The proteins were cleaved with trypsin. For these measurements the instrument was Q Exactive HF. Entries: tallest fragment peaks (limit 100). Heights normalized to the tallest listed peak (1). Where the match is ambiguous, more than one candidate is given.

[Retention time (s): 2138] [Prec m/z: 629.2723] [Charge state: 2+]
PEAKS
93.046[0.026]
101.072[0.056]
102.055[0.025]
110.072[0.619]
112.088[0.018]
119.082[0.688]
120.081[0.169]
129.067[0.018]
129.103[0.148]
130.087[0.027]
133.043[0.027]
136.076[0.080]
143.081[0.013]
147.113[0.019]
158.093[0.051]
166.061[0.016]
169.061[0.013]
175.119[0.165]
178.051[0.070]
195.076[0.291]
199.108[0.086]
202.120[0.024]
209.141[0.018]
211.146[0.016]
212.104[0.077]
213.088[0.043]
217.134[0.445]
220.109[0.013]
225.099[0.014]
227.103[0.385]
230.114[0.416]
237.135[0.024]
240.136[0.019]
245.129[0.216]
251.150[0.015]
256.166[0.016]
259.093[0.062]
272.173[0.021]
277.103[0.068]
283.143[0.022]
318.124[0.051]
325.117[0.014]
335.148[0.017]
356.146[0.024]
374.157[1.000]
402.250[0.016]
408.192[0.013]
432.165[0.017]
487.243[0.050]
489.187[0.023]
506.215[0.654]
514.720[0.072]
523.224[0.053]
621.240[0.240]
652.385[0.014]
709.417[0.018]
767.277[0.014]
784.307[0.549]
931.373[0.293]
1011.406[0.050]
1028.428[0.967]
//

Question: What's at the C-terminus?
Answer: Arginine, i.e. R.

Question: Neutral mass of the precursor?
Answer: 1256.530 Da [(m/z − 1.00728) × 2].

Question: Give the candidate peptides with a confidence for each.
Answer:
  TQPFYDGNC[Carbamidomethyl]R | 0.99

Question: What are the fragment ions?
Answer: 175.119 is y1 +R, 335.148 is y2 +C[Carbamidomethyl], 506.215 is y4 +GN, 621.240 is y5 +D, 784.307 is y6 +Y, 931.373 is y7 +F, 1028.428 is y8 +P, 514.720 is y8++, 230.114 is b2 +TQ, 158.093 is y1-NH3, 318.124 is y2-NH3, 432.165 is y3-NH3, 489.187 is y4-NH3, 767.277 is y6-NH3, 1011.406 is y8-NH3, 212.104 is b2-H2O, 213.088 is b2-NH3, 202.120 is a2, 217.134 is PF-CO internal, 245.129 is PF internal, 408.192 is PFY internal, 523.224 is PFYD internal, 101.072 is imm(Q), 112.088 is imm(R-NH3), 120.081 is imm(F), 133.043 is imm(C(cam)), 136.076 is imm(Y)

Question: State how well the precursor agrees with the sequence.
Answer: Calc. m/z 629.2695, error +4.5 ppm.